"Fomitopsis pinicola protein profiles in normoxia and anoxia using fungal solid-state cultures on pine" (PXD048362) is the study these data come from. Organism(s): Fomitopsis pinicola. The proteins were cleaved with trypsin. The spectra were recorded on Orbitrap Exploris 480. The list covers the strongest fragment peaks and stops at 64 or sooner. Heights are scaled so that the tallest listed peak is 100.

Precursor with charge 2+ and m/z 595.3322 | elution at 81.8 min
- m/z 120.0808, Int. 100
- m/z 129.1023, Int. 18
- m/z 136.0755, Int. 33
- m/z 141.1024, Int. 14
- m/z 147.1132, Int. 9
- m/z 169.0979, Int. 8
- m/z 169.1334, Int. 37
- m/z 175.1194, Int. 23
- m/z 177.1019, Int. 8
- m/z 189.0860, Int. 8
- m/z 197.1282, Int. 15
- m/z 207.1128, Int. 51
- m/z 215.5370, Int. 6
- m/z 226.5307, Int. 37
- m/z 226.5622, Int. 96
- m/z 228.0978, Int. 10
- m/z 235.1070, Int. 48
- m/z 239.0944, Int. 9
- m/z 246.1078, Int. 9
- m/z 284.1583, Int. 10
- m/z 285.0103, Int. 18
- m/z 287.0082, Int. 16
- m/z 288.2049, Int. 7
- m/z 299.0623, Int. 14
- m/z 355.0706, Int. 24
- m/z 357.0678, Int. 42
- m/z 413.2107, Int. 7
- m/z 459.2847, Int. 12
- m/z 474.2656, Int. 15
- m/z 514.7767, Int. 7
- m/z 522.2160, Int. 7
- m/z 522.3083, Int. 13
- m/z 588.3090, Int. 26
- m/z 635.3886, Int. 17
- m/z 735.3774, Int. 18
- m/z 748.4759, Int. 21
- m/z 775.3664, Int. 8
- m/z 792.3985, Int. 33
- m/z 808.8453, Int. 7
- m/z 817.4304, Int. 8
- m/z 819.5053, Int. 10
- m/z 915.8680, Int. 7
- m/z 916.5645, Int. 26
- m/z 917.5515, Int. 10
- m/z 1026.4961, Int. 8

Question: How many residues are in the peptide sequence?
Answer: 11 amino acid residues.

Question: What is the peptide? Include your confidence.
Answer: {"DGTPALIAYLR": 0.99}

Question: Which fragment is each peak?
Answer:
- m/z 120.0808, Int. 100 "?"
- m/z 129.1023, Int. 18 "?"
- m/z 136.0755, Int. 33 "Y immonium"
- m/z 141.1024, Int. 14 "?"
- m/z 147.1132, Int. 9 "?"
- m/z 169.0979, Int. 8 "?"
- m/z 169.1334, Int. 37 "?"
- m/z 175.1194, Int. 23 "y1"
- m/z 177.1019, Int. 8 "?"
- m/z 189.0860, Int. 8 "?"
- m/z 197.1282, Int. 15 "?"
- m/z 207.1128, Int. 51 "?"
- m/z 215.5370, Int. 6 "?"
- m/z 226.5307, Int. 37 "?"
- m/z 226.5622, Int. 96 "?"
- m/z 228.0978, Int. 10 "?"
- m/z 235.1070, Int. 48 "?"
- m/z 239.0944, Int. 9 "?"
- m/z 246.1078, Int. 9 "a3"
- m/z 284.1583, Int. 10 "?"
- m/z 285.0103, Int. 18 "?"
- m/z 287.0082, Int. 16 "?"
- m/z 288.2049, Int. 7 "y2"
- m/z 299.0623, Int. 14 "?"
- m/z 355.0706, Int. 24 "?"
- m/z 357.0678, Int. 42 "?"
- m/z 413.2107, Int. 7 "?"
- m/z 459.2847, Int. 12 "?"
- m/z 474.2656, Int. 15 "?"
- m/z 514.7767, Int. 7 "?"
- m/z 522.2160, Int. 7 "?"
- m/z 522.3083, Int. 13 "y4"
- m/z 588.3090, Int. 26 "?"
- m/z 635.3886, Int. 17 "y5"
- m/z 735.3774, Int. 18 "?"
- m/z 748.4759, Int. 21 "y6"
- m/z 775.3664, Int. 8 "?"
- m/z 792.3985, Int. 33 "?"
- m/z 808.8453, Int. 7 "?"
- m/z 817.4304, Int. 8 "?"
- m/z 819.5053, Int. 10 "y7"
- m/z 915.8680, Int. 7 "?"
- m/z 916.5645, Int. 26 "y8"
- m/z 917.5515, Int. 10 "?"
- m/z 1026.4961, Int. 8 "?"

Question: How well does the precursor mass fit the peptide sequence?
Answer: The calculated m/z equals 595.3324; accordingly, the error equals -0.4 ppm.

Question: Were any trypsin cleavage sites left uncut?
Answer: Zero missed sites.

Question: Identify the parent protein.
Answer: CCR4-Not complex 3'-5'-exoribonuclease subunit Ccr4 (DAEQUDRAFT_723848, A0A165SBA5, Daedalea quercina), residues 346 to 356 (not unique: other genes encoding it, 1).

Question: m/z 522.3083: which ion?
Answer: m/z 522.3083: y4, the last 4 residues (AYLR), charge 1+.